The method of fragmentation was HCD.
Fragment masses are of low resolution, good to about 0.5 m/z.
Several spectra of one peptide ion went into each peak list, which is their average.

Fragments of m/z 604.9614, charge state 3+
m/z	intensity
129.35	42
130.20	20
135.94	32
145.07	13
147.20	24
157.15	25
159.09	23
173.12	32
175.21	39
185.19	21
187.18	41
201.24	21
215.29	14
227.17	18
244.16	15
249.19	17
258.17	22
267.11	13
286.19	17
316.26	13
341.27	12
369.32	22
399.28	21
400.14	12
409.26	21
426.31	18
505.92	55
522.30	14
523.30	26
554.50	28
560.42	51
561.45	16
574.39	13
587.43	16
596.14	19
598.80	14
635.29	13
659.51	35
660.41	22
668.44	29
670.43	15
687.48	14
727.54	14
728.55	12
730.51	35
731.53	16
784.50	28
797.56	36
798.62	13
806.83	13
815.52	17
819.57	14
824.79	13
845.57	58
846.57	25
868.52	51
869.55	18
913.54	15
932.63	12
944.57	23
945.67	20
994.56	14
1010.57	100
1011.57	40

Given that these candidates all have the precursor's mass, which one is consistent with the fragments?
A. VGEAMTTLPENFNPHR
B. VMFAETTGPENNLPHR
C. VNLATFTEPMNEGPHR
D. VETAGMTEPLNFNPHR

A

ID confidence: very strong
Fragment assignments: b2 or y1-18 at 157.15, y1 at 175.21, a3 at 258.17, b3 at 286.19, y3 at 409.26, y8^2 at 505.92, y4 at 523.30, y5 at 670.43, y6 at 784.50, y7 at 913.54, y8 at 1010.57, y8 M+1 at 1011.57